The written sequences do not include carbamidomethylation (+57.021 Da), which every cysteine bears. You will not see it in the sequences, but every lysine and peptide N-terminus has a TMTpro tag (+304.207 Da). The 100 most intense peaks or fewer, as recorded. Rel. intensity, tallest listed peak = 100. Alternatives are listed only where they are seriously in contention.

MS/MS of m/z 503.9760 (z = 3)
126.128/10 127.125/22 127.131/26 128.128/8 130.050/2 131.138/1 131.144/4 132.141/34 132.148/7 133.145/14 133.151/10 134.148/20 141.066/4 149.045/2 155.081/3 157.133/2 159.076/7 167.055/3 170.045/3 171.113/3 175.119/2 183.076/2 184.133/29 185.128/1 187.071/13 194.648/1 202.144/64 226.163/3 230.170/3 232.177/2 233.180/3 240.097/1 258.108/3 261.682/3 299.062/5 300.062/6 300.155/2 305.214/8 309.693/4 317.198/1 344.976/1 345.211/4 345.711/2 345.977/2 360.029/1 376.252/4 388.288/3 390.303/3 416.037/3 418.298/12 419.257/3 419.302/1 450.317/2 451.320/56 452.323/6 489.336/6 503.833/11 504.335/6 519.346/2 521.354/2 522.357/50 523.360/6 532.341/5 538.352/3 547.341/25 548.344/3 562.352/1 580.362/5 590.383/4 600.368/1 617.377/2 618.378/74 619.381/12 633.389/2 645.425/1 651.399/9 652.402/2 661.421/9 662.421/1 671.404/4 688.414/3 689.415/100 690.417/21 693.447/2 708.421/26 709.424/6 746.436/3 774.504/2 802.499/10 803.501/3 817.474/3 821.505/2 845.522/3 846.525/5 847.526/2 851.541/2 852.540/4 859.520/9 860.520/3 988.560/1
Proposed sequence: LEAALGEAK
Chance of being right: 99%
Molecular formula: C55[13C]14H118N12[15N]4O20
Theoretical neutral mass: 1508.9059 Da
Error: +0.2 ppm
Share of listed intensity explained: 74%
Cleavages seen: 8 of 8
Source protein: Prelamin-A/C (Lmna, P48678)
Residues: 172-180
Organism: Mus musculus
Neutral mass: 1508.906 Da
Residues the ladder does not order: none
Peak labels:
  689.415 b4
  618.378 b3
  451.320 y1
  522.357 y2
  132.141 reporter
  127.131 reporter
  708.421 y4
  547.341 b2
  127.125 reporter
  690.417 b4 M+1
  134.148 reporter
  133.145 reporter
  187.071 internal-GE
  418.298 b1
  619.381 b3 M+1
  133.151 reporter
  802.499 b5
  126.128 reporter
  859.520 b6
  661.421 a4
  651.399 y3
  305.214 intact tag
  128.128 reporter
  159.076 internal-GE-CO
  132.148 reporter
  523.360 y2 M+1
  452.323 y1 M+1
  709.424 y4 M+1
  671.404 b4-H2O
  590.383 a3
  131.144 reporter
  261.682 y2 2+
  171.113 internal-LG
  226.163 y1 2+
  548.344 b2 M+1
  803.501 b5 M+1
  860.520 b6 M+1
  390.303 a1
  258.108 internal-GEA
  633.389 y3-H2O
  300.155 internal-LGE
  774.504 a5
  157.133 internal-AL-CO
  821.505 y5
  652.402 y3 M+1
  519.346 a2
  131.138 reporter
  662.421 a4 M+1
  419.302 b1 M+1
  600.368 b3-H2O
  185.128 internal-AL
  240.097 internal-GEA-H2O
  317.198 y3-H2O 2+
  988.560 b7

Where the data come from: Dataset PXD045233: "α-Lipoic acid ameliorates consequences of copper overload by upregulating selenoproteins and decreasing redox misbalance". Sample species: Mus musculus. The proteins were cleaved with trypsin. Fragmentation mode: HCD.